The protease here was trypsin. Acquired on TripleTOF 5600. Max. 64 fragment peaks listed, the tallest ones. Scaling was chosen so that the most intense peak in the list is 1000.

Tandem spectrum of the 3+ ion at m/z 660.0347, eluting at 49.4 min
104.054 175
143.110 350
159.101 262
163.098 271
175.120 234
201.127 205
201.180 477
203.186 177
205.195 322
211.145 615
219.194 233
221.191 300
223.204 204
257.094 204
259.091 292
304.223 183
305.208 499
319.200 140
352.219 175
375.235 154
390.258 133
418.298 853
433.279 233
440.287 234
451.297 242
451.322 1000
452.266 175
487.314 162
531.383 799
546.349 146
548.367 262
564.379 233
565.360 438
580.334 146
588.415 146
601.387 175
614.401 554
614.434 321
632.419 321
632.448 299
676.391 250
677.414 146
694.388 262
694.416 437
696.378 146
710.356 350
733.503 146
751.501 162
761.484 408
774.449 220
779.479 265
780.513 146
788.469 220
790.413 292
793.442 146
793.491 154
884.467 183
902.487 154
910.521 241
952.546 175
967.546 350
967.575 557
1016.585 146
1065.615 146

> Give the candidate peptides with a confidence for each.
[+304.2054]-LLTFMGM[+15.9949]AVENK[+304.2054], fairly confident; [+304.2054]-LLTFM[+15.9949]GMAVENK[+304.2054], doubtful
The fragments leave the site open.

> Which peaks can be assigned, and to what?
  104.054 M immonium
  418.298 b1
  451.322 y1
  531.383 b2
  565.360 y2
  632.419 b3
  676.391 y3-H2O
  694.416 y3
  761.484 b4-H2O
  910.521 b5
  967.546 b6

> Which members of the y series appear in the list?
y1, y2 and y3.

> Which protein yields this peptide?
Eukaryotic translation initiation factor 3 subunit M (EIF3M, A0ABI7XKE9), residues 279 to 290.